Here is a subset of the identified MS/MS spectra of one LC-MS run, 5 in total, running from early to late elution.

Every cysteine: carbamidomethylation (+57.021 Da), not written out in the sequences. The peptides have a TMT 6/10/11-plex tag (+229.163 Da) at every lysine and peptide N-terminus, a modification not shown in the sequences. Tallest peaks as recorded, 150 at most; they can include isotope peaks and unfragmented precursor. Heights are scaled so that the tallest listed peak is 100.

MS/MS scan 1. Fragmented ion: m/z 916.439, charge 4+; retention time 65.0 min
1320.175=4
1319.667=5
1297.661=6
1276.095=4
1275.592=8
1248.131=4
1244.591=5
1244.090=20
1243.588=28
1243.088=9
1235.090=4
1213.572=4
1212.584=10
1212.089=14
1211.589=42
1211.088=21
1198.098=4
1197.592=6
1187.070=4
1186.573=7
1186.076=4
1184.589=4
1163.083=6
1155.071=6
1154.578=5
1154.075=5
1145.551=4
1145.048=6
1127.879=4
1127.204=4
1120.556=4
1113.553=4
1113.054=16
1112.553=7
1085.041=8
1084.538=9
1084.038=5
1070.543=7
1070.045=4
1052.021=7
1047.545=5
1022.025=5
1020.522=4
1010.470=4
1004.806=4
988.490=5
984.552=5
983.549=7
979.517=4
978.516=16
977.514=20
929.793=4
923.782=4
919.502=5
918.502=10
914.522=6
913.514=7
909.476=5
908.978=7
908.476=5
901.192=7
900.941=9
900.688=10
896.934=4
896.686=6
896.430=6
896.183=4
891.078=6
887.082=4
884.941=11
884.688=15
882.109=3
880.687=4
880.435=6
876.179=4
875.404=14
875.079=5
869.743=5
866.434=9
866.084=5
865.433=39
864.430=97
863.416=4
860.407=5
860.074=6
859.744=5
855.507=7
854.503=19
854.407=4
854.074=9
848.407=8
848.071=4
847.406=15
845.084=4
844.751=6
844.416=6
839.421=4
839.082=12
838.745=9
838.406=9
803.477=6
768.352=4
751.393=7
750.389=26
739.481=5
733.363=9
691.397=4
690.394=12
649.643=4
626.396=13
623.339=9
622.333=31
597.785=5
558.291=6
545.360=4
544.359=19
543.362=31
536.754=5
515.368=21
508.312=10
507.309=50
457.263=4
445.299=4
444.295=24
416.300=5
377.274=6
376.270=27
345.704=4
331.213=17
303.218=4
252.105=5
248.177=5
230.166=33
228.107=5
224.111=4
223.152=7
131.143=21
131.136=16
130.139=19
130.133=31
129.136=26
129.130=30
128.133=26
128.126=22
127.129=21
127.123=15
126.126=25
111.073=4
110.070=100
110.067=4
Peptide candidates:
- TLVM(ox)LDEQGEQLDRVEEGM(ox)NHINQDMK	99%
Observed mass: 3661.727 Da
Labelled peaks:
immonium H	110.070
y5	864.430
y2	507.309
y8-NH3	1211.589
y5 13C	865.433
whole tag	230.166
b3	543.362
reporter	130.133
y3	622.333
reporter	129.130
y1	376.270
reporter	129.136
reporter	128.133
y4	750.389
reporter	126.126
b2	444.295
reporter	128.126
a3	515.368
reporter	131.143
reporter	127.129
y6	977.514
reporter	130.139
b6-CH4SO	854.503
b1	331.213
reporter	131.136
y6 13C	978.516
reporter	127.123
y5-NH3	847.406
b4-CH4SO	626.396
b4	690.394
y2 13C	508.312
b6	918.502
y8-NH3 13C	1212.584
y5 13C2	866.434
y4-NH3	733.363
y3 13C	623.339
y5-NH3 13C	848.407
y4 13C	751.393
b6-CH4SO 13C	855.507
b7-CH4SO	983.549
b5	803.477
y1 13C	377.274
b10-CH4SO	1297.661
b6 13C	919.502
internal NH	252.105
a2	416.300
b7	1047.545
b5-CH4SO	739.481
b7-CH4SO 13C	984.552
immonium H 13C	111.073
internal NH-CO	224.111
b4 13C	691.397
b2 13C	445.299
y6 13C2	979.517
a1	303.218

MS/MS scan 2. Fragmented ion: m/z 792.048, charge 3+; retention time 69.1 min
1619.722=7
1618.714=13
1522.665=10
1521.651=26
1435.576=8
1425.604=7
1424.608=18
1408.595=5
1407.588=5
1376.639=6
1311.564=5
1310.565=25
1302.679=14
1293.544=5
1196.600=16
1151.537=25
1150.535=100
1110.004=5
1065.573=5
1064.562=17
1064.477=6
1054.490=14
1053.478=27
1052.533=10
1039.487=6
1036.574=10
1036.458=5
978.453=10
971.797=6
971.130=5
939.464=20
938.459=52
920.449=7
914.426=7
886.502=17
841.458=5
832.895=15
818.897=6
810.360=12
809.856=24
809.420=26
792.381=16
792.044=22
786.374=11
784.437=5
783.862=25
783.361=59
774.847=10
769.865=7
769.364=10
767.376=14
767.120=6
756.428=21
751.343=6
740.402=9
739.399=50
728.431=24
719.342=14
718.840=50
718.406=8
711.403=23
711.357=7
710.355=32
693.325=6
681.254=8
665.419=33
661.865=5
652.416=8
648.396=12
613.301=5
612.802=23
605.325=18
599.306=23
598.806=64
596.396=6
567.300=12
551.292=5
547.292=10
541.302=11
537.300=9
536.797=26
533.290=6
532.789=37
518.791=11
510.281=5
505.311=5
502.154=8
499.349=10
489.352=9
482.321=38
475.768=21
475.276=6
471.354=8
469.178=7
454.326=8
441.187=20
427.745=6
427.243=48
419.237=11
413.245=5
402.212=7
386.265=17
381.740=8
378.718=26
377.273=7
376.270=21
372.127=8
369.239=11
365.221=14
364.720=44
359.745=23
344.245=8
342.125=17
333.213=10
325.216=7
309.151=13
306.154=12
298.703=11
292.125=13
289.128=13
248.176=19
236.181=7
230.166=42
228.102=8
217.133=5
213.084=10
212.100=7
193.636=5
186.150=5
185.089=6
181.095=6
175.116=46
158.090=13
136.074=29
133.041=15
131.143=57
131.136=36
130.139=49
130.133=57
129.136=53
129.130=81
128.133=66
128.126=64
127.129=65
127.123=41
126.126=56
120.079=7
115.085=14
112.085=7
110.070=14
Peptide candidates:
- RLPCPPNCPDEVYQLMR	99%
Observed mass: 2373.122 Da
Labelled peaks:
y9	1150.535
reporter	129.130
reporter	128.133
reporter	127.129
reporter	128.126
b11^2	783.361
reporter	130.133
reporter	131.143
reporter	126.126
reporter	129.136
y7	938.459
b10^2	718.840
b4-NH3	739.399
reporter	130.139
b5^2	427.243
y1	175.116
whole tag	230.166
reporter	127.123
b2-NH3	482.321
b7^2	532.789
reporter	131.136
y5	710.355
immonium Y	136.074
y8	1053.478
b4^2	378.718
y12	1521.651
y6	809.420
b11^2 13C	783.862
y10	1310.565
y9 13C	1151.537
a4	728.431
y13^2	809.856
b8^2	612.802
precursor^3	792.044
b6^2	475.768
b4	756.428
y7 13C	939.464
y11	1424.608
b7	1064.562
b1	386.265
internal PDE	342.125
precursor^3 13C	792.381
b12^2	832.895
immonium C(cam)	133.041
b10^2 13C	719.342
y8 13C	1054.490
internal YQ	292.125
y2-NH3	289.128
y1-NH3	158.090
internal PPN	309.151
y13	1618.714
y2	306.154
y13^2 13C	810.360
b3^2	298.703
y3	419.237
precursor-NH3^3	786.374
b2	499.349
y12 13C	1522.665
y4	547.292
b14^2	978.453
a7	1036.574
b11-NH3^2	774.847
internal PD	213.084
b4-NH3 13C	740.402
internal PPNCPD	681.254
internal CPDE	502.154
a2	471.354
internal PNC	372.127
y7-H2O	920.449
internal PN	212.100
y5 13C	711.357
y3-NH3	402.212
y11 13C	1425.604
y13 13C	1619.722
b13^2	914.426
internal CPPN	469.178
immonium R-NH3	112.085
b7^2 13C	533.290
b5^2 13C	427.745
b3	596.396
y5-NH3	693.325
internal PD-CO	185.089
y10-NH3	1293.544
y8-NH3	1036.458
b1^2	193.636
y10 13C	1311.564
y11-NH3	1407.588
y11-NH3 13C	1408.595
b7 13C	1065.573
b8^2 13C	613.301

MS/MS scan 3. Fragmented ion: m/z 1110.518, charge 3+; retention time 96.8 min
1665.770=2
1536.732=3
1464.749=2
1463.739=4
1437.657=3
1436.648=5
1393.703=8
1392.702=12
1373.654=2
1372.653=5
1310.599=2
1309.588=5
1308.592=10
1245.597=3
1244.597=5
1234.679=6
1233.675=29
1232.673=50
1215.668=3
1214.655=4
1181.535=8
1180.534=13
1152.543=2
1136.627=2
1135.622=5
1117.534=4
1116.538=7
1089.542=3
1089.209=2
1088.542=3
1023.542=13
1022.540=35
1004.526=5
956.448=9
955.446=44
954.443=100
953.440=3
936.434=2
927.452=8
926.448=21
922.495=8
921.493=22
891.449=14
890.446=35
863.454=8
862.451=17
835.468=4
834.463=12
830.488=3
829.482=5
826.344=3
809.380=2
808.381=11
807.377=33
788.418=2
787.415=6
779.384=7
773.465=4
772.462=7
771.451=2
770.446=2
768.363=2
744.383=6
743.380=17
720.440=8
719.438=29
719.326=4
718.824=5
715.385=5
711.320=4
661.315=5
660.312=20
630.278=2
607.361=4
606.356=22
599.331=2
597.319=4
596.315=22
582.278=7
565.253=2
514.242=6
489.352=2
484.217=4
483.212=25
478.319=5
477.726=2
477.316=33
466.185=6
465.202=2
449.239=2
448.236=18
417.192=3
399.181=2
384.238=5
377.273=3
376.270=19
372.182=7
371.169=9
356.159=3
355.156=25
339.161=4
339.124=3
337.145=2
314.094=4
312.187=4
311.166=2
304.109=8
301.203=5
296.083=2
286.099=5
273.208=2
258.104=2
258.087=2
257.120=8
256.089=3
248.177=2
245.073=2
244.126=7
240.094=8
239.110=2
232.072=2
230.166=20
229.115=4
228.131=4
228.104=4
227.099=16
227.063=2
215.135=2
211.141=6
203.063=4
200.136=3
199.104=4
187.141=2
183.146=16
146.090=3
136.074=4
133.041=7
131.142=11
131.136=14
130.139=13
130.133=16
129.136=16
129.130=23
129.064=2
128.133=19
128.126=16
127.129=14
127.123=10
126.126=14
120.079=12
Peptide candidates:
- AM(ox)PDFFPEQQVEDSACPITSDLETK	99%
Observed mass: 3328.532 Da
Labelled peaks:
b6	954.443
y9	1232.673
b6 13C	955.446
b6-CH4SO	890.446
y7	1022.540
y2	477.316
b5	807.377
y4	719.438
y9 13C	1233.675
internal PEQ	355.156
internal PEQQ	483.212
reporter	129.130
y6	921.493
y3	606.356
b4-CH4SO	596.315
a6	926.448
b4	660.312
whole tag	230.166
y1	376.270
reporter	128.133
b2	448.236
b5-CH4SO	743.380
reporter	128.126
internal PI-CO	183.146
reporter	130.133
reporter	129.136
internal PE	227.099
reporter	127.129
reporter	131.136
b6-CH4SO 13C	891.449
reporter	126.126
y7 13C	1023.542
b8	1180.534
reporter	130.139
y10	1392.702
y5	834.463
immonium F	120.079
b5 13C	808.381
reporter	131.142
b9	1308.592
reporter	127.123
internal CPI	371.169
b6 13C2	956.448
a6 13C	927.452
internal EQ-H2O	240.094
y10 13C	1393.703
b8 13C	1181.535
y6 13C	922.495
y4 13C	720.440
internal QQ	257.120
internal TSD	304.109
immonium C(cam)	133.041
a5	779.384
b8-CH4SO	1116.538
internal PEQQV	582.278
b5-CH4SO 13C	744.383
internal PI	211.141
y9 13C2	1234.679
internal PITSD	514.242
y8	1135.622
internal TSD-H2O	286.099
b1	301.203
b2-CH4SO	384.238
b10-CH4SO	1372.653
b9-CH4SO	1244.597
y7-H2O	1004.526
y2 13C	478.319
b9 13C	1309.588
b10	1436.648
b4 13C	661.315
internal PEQQ 13C	484.217
y9-H2O	1214.655
y3 13C	607.361
y11	1463.739
internal PE-CO	199.104
internal PE 13C	228.104
internal PIT	312.187
y5 13C	835.468
internal QV	228.131
b8-CH4SO 13C	1117.534
b4-CH4SO 13C	597.319
internal PEQQVE	711.320
internal DS	203.063
internal VE	229.115
b9-CH4SO 13C	1245.597
b10 13C	1437.657
y1 13C	377.273
internal ITSD	417.192
internal PEQ 13C	356.159
internal QV-CO	200.136
y9-H2O 13C	1215.668
y11 13C	1464.749
b2 13C	449.239
internal ED	245.073
y8 13C	1136.627
b6-H2O	936.434
a8	1152.543
b9 13C2	1310.599
internal CP	258.087
a1	273.208
internal IT	215.135
internal PEQ-H2O	337.145
internal EQ	258.104
b5 13C2	809.380
internal IT-CO	187.141
internal AC	232.072
internal ED-H2O	227.063
b10-CH4SO 13C	1373.654

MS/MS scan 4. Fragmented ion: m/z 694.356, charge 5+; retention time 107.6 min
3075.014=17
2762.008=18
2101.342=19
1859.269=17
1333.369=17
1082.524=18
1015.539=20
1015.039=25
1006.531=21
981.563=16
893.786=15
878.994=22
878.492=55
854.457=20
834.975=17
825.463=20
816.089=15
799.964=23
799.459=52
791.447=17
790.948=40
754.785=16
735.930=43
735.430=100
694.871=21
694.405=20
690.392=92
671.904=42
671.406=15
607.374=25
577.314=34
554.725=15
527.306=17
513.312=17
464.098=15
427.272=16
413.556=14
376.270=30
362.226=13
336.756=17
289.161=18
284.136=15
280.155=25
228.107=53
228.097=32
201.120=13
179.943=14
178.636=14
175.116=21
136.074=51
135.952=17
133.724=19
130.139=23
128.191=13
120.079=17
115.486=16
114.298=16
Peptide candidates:
- M(ox)VTLYDNEEVGSESAQGAQSLLTELILRR	90%
Observed mass: 3466.744 Da
Labelled peaks:
y13^2	735.430
b4	690.392
y16^2	878.492
y14^2	799.459
immonium Y	136.074
y13^2 13C	735.930
y14-NH3^2	790.948
b3	577.314
y19^2	1015.039
y10^2	607.374
y14^2 13C	799.964
reporter	130.139
y16^2 13C	878.994
y19-NH3^2	1006.531
y1	175.116
y19^2 13C	1015.539
b7	1082.524
b3-CH4SO	513.312
y15^2	834.975
y14-NH3^2 13C	791.447
y3-NH3	427.272
y11^2	671.406
internal VT	201.120

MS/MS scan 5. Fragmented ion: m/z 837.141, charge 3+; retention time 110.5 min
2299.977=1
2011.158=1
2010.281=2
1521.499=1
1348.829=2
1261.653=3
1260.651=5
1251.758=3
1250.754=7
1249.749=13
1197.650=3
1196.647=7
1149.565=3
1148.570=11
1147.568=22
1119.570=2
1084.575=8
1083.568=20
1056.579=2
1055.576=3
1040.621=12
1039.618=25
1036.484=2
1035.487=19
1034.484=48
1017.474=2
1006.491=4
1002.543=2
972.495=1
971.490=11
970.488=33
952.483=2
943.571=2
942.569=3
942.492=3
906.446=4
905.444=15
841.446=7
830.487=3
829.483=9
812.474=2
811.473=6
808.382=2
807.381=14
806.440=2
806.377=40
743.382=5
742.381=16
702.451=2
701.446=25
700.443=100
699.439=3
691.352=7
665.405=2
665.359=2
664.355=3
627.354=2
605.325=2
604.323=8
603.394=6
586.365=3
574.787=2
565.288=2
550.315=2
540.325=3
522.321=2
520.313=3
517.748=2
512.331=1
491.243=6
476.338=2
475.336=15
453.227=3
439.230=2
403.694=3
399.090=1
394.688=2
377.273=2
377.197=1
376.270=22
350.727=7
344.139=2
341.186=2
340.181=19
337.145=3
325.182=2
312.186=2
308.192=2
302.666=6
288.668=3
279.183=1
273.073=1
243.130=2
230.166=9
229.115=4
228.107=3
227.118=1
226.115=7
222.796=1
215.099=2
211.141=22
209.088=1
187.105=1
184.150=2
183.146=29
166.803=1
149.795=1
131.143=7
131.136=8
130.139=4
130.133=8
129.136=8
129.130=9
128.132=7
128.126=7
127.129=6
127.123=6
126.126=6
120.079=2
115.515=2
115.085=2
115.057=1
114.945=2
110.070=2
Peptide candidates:
- M(ox)NLSDVELIPLPLEPQVK	99%
Observed mass: 2508.401 Da
Labelled peaks:
y4	700.443
b7	1034.484
b5	806.377
b7-CH4SO	970.488
internal IP-CO	183.146
y7	1039.618
y4 13C	701.446
b8	1147.568
y1	376.270
internal IP	211.141
b8-CH4SO	1083.568
internal PLE	340.181
b7 13C	1035.487
b5-CH4SO	742.381
b6	905.444
y2	475.336
b5 13C	807.381
y9	1249.749
y7 13C	1040.621
b7-CH4SO 13C	971.490
b8 13C	1148.570
whole tag	230.166
y5	829.483
reporter	129.130
b8-CH4SO 13C	1084.575
reporter	130.133
reporter	129.136
b3	604.323
reporter	131.136
y4^2	350.727
b4	691.352
b6-CH4SO	841.446
y9 13C	1250.754
reporter	128.132
b9-CH4SO	1196.647
internal PQ	226.115
reporter	128.126
reporter	131.143
y5-H2O	811.473
reporter	127.123
b2	491.243
reporter	127.129
reporter	126.126
y3	603.394
b9	1260.651
b5-CH4SO 13C	743.382
b6 13C	906.446
reporter	130.139
internal VE	229.115
a7	1006.491
b9 13C	1261.653
y6	942.569
b3-CH4SO	540.325
b8 13C2	1149.565
b9-CH4SO 13C	1197.650
y3-NH3	586.365
y7^2	520.313
y5 13C	830.487
internal PLEPQV	664.355
y9 13C2	1251.758
y4 13C2	702.451
b4-CH4SO	627.354
y2 13C	476.338
internal DVE	344.139
internal PLP	308.192
b7 13C2	1036.484
b3 13C	605.325
a8	1119.570
y6 13C	943.571
internal PLPLE	550.315
internal PLEPQ	565.288
internal EL	243.130
b5 13C2	808.382
y1 13C	377.273
internal PLE 13C	341.186
internal PLEPQV 13C	665.359
y5-H2O 13C	812.474
internal IP-CO 13C	184.150
internal PQV	325.182
internal DV	215.099
b1	377.197
b7-CH4SO 13C2	972.495
internal DV-CO	187.105
internal PQ 13C	227.118

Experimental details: In terms of species, the sample is from Mus musculus. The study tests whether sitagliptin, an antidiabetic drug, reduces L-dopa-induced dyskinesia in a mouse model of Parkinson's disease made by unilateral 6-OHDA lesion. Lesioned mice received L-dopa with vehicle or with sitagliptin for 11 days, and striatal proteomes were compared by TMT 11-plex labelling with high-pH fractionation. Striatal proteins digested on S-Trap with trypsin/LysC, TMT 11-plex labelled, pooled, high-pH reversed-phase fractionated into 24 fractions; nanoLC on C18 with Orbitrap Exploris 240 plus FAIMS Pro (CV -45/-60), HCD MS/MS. The sample: run type: fraction series; material: striatum; mixed conditions: vehicle + L-dopa and sitagliptin + L-dopa; fraction: fraction 05. The digest was prepared with trypsin. Acquisition: HCD on Orbitrap Exploris 240.